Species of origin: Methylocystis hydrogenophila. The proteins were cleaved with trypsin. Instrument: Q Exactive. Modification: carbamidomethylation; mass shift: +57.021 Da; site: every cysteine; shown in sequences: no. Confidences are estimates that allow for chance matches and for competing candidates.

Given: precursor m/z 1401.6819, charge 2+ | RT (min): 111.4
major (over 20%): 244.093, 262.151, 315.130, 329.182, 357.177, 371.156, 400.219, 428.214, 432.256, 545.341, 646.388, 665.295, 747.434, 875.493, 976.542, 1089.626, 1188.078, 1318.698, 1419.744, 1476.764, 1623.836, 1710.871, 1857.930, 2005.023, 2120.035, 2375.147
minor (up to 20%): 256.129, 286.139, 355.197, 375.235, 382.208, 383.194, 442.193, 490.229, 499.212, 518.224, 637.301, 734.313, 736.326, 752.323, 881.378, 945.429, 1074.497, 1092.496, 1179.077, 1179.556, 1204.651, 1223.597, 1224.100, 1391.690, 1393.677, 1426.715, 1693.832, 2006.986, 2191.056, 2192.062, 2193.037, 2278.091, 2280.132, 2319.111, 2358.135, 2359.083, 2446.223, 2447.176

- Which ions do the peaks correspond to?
  y2	262.15
y3	375.24
y4	432.26
y5	545.34
y6	646.39
y7	747.43
y8	875.49
y9	976.54
y10	1089.63
y11	1204.65
y12	1318.70
y13	1419.74
y14	1476.76
y15	1623.84
y16	1710.87
y17	1857.93
y19	2120.04
y20	2191.06
y21	2278.09
y22	2375.15
y22(2+)	1188.08
y23(2+)	1223.60
b3	244.09
b4	357.18
b5	428.21
b10	945.43
b11	1092.50
y16-NH3	1693.83
y22-NH3	2358.14
y22-H2O(2+)	1179.08
y22-NH3(2+)	1179.56
b11-H2O	1074.50
a4	329.18
a5	400.22
int APS	256.13
int GDI	286.14
int PSAD	371.16
int PSADF	518.22
int PSADFF	665.30
y23(2+)+i	1224.10
y20+i	2192.06

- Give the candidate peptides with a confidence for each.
  AGDIAPSADFFSFGTNDLTQTTLGISR
Certainty: 0.99